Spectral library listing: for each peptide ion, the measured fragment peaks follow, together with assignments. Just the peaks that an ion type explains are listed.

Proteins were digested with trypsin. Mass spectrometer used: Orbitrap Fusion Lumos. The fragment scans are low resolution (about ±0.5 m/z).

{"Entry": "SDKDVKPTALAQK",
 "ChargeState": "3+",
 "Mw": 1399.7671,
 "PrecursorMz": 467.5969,
 "mass_to_charge": [129.09, 147.16, 175.11, 185.11, 203.10, 258.18, 275.24, 364.81, 428.19, 446.21, 447.28, 459.28, 517.32, 530.28, 545.25, 631.39, 728.43],
 "RelativeIntensity": [100, 27, 12, 7, 10, 10, 27, 15, 11, 31, 10, 14, 13, 11, 16, 12, 26],
 "annotation": ["y1-H2O", "y1", "a2", "b2-H2O", "b2", "y2-NH3", "y2", "y7(2+)", "b4-H2O", "b4", "b4 iso1", "y4", "a5", "y5", "b5", "y6", "y7"]}
Confidence in the match: 99%

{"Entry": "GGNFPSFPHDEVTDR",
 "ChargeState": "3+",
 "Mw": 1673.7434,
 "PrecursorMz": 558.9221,
 "mass_to_charge": [110.08, 115.11, 120.10, 175.10, 229.01, 348.14, 436.48, 462.19, 484.96, 619.23, 650.72, 734.31, 735.44, 871.40, 872.43, 968.44],
 "RelativeIntensity": [10, 27, 44, 32, 40, 21, 69, 12, 99, 14, 100, 32, 10, 23, 11, 12],
 "annotation": ["imm. H", "b2", "imm. F", "y1", "b3", "a4", "y7(2+)", "b9-H2O(2+)", "y8(2+)", "y5", "y11(2+)", "y6", "y6 iso1", "y7", "y7 iso1", "y8"]}
Confidence in the match: 99%

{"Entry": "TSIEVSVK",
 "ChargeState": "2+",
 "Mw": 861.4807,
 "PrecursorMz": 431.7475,
 "mass_to_charge": [129.11, 147.12, 161.06, 171.06, 189.13, 229.13, 246.22, 316.20, 333.19, 561.36, 617.27, 674.41, 743.51, 761.42],
 "RelativeIntensity": [32, 44, 83, 9, 40, 6, 33, 12, 50, 100, 6, 73, 6, 45],
 "annotation": ["y1-H2O", "y1", "a2", "b2-H2O", "b2", "y2-NH3", "y2", "y3-NH3", "y3", "y5", "b6", "y6", "y7-H2O", "y7"]}
Confidence in the match: 99%